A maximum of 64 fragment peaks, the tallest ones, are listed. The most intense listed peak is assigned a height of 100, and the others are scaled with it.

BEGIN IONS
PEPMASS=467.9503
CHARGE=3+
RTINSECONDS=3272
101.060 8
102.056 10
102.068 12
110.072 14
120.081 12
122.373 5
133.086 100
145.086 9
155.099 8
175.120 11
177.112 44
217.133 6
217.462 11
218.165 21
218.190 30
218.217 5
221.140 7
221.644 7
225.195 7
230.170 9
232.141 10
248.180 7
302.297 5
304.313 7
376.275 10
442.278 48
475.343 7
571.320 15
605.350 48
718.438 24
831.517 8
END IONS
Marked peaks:
- y1+ +R, 175.120
- y2+ +G, 232.141
- y4+ +PL, 442.278
- y4++, 221.644
- y5+ +E, 571.320
- b3+ +(tmt)-FLD, 605.350
- b4+ +L, 718.438
- b5+ +L, 831.517
- E immonium, 102.056
- F immonium, 120.081
- cleaved tag, 230.170
Putative peptide: (tmt)-FLDLLEPLGR
Assignment confidence: 0.99
Monoisotopic mass: 1400.8230 Da; Precursor mass error: +4.3 ppm; Share of listed intensity explained: 38%; Precursor neutral mass: 1400.829 Da; Stretches of unproven order: F1-D3, P7-L8

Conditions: The sample is from Rattus norvegicus. The proteins had been digested by trypsin. Peptides were fragmented with HCD and the spectra were recorded on Q Exactive HF.